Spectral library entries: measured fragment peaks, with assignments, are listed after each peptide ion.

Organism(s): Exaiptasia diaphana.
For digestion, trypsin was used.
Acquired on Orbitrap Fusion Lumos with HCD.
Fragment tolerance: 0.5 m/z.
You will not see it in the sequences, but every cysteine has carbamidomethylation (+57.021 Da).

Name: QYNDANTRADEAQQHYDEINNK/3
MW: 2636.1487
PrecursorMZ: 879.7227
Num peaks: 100
129.16 61 y(1)-H2O
130.08 25
131.17 23
136.17 15 immonium Y
147.12 24 y(1)
226.17 21
228.20 15
244.20 18
246.20 30
247.20 36
257.18 19
258.21 34
261.17 20 y(2)
264.24 28
274.14 24 b(2)-H2O
275.19 44 b(2)-NH3
279.11 22
307.16 23
323.21 13
341.15 17
358.28 13
375.22 25 y(3)
378.25 22 a(3)
388.30 26
389.28 17
485.27 15
488.28 17 y(4)
492.25 31
493.30 15
502.28 32
503.31 25
504.24 16
516.90 19
531.33 13
560.42 16
566.37 14
577.32 22
578.31 15
584.30 14
601.36 18
605.47 35
617.38 15 y(5)
660.39 18
668.54 15
702.33 16
704.40 17
706.52 20
711.52 19
716.44 14
717.37 15
732.48 17 y(6)
733.45 24
734.53 21
742.66 27
744.61 13
751.34 17
794.70 15
807.71 17
814.33 14
815.47 19
816.42 19
819.25 20
820.34 17
823.01 33
826.32 16
833.48 14
836.53 13
844.49 13
850.02 14
857.38 16
858.51 13
861.52 23
862.56 60
863.50 67
868.63 40
870.63 19
871.78 23
873.54 16
874.49 100
895.50 20 y(7)
896.50 18
930.32 15
931.42 18
994.67 18
1002.77 42
1011.69 15
1023.64 13 y(17) 2+
1032.52 22 y(8)
1059.23 26 y(18) 2+
1060.20 15
1066.83 27
1067.76 31
1075.73 15 b(18) 2+
1123.73 19
1132.63 18
1165.88 18
1167.63 15
1173.87 30 y(20) 2+
1174.79 13
1180.86 19
Probability: 0.99

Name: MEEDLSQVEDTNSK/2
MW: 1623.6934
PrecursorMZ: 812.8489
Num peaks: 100
120.09 14
129.14 40 y(1)-H2O
130.13 23
147.16 29 y(1)
157.14 44
175.16 14
183.18 13
185.17 47
186.19 23
188.16 17
199.16 13
201.17 19
216.15 23
226.14 24
227.16 14
229.13 13
233.16 45 a(2)
234.19 27 y(2)
243.15 16 b(2)-H2O
244.17 14
245.14 18
253.14 14
256.21 45
261.22 48 b(2)
262.18 18
270.09 16
298.21 28
299.21 14
315.23 26
317.15 16
329.20 15
341.22 17
348.26 18 y(3)
356.19 15
357.24 23
358.24 21
374.21 17
375.20 13
381.24 19
385.29 13
390.23 15 b(3)
397.27 13
426.18 50
427.14 16
429.29 15
449.32 35 y(4)
454.39 13
472.34 15
490.42 14
497.26 41
498.25 18
505.27 28 b(4)
506.31 23
517.31 23
529.27 13
535.42 15
547.26 16
564.33 32 y(5)
565.33 13 y(5) 13C
569.30 25
590.25 17 a(5)
604.26 13
618.29 14 b(5)
626.39 19
676.28 14
685.35 24
693.39 39 y(6)
694.41 23
697.46 14
704.02 14
715.45 100
716.47 24
720.60 14
740.44 19
749.50 13
792.47 33 y(7)
793.44 15 y(7) 13C
795.43 15
804.58 16
885.44 15
901.57 25
902.48 19
903.43 16
912.54 18
913.53 22
920.47 17 y(8)
921.48 14
990.48 13 y(9)-NH3
1000.56 15
1001.59 13
1007.54 65 y(9)
1008.53 40 y(9) 13C
1012.54 14
1013.55 13
1022.58 16
1120.56 14 y(10)
1127.67 18
1129.64 14
1200.73 16
1256.67 18
Probability: 0.90

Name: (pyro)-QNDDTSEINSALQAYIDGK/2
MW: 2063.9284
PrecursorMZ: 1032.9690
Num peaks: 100
120.16 24
129.17 79 y(1)-H2O
130.11 17
136.11 16 immonium Y
175.13 12
191.11 14
204.15 28 y(2)
214.21 14
217.12 12
226.18 13 b(2)
234.19 15
242.23 13
244.22 16
258.15 57
259.16 13
286.15 64
287.14 14
300.13 13
302.12 14
303.24 16
319.21 25 y(3)
330.23 12
341.16 14 b(3)
369.24 13
378.16 23
397.30 24
401.26 12
410.22 17
414.25 100 y(4)-H2O
415.25 41
427.25 18
428.25 13
432.32 31 y(4)
449.21 12
456.17 16 b(4)
475.22 12
486.27 12
487.32 13
502.26 12
512.28 14
513.37 12
521.26 15
526.29 17
527.28 32
528.28 18
529.36 14
539.23 22 b(5)-H2O
540.31 16
557.25 69 b(5)
558.18 22 b(5) 13C
584.36 13
591.25 12
595.37 34 y(5)
596.47 14 y(5) 13C
602.32 17
608.28 22
626.26 20 b(6)-H2O
639.35 16
640.39 16
641.41 20
642.36 12
666.39 21 y(6)
667.26 13
704.52 12
712.42 64
713.43 47
714.48 20
726.40 29
727.43 30
737.29 13
755.33 24 b(7)-H2O
794.48 14 y(7)
797.39 24
798.41 28
825.50 12
826.57 12
844.51 13
907.53 16 y(8)
910.56 12
998.79 21
1025.65 18
1026.64 18
1027.57 14
1040.55 13
1065.59 13 y(10)
1139.89 14
1141.65 15
1142.67 17
1168.61 15
1169.65 18
1179.62 27 y(11)
1180.62 17 y(11) 13C
1197.07 15
1232.50 16
1239.66 30
1240.68 54
1241.69 26
1353.79 20
1354.80 12
1538.83 15
Probability: 0.99

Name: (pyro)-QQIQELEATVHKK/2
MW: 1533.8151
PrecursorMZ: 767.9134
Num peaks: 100
120.12 18
129.19 75 y(1)-H2O
130.12 31
131.17 15
136.14 24
143.17 16
147.12 35 y(1)
159.10 13
175.12 37
185.19 18
187.17 19
201.10 18
212.17 18 a(2)
213.22 13
227.16 16
228.18 14
230.15 15
240.17 79 b(2)
241.12 21
242.19 59
243.22 22
244.17 20
248.24 13
256.13 21
257.22 17
258.15 67
259.08 15
266.25 51
274.18 15
275.23 41 y(2)
276.23 13
308.17 15
325.24 51 a(3)
326.28 17
342.26 14 y(6) 2+
343.29 13
353.19 72 b(3)
354.15 30
370.23 29
371.26 46
372.23 13
409.28 15
412.31 89 y(3)
413.30 19 y(3) 13C
453.24 15 a(4)
466.26 14
475.33 16
481.32 37 b(4)
482.30 20
483.34 17
511.38 33 y(4)
537.33 18
538.34 16
574.55 16
582.70 30
583.50 37
592.18 24
593.30 19
610.34 65 b(5)
611.38 19 b(5) 13C
612.45 36 y(5)
613.42 18 y(5) 13C
625.52 13
638.38 13
648.64 27 y(11) 2+
651.44 15
666.44 20 y(6)-NH3
683.46 64 y(6)
684.48 23 y(6) 13C
706.56 15
716.50 15
723.47 21 b(6)
732.47 17
735.56 15
736.44 17
749.46 19
750.46 25
758.67 15
759.54 29
779.47 20
780.50 14
794.50 21 y(7)-H2O
812.55 78 y(7)
813.54 27 y(7) 13C
890.61 14
908.55 16 y(8)-NH3
909.59 14
925.61 100 y(8)
926.60 47 y(8) 13C
1019.58 14
1036.66 27 y(9)-H2O
1037.62 16
1054.64 83 y(9)
1055.66 45 y(9) 13C
1147.61 24
1148.58 16
1165.67 29 y(10)-NH3
1166.68 19 y(10)-NH3 13C
1182.67 32 y(10)
1183.67 21 y(10) 13C
Probability: 0.99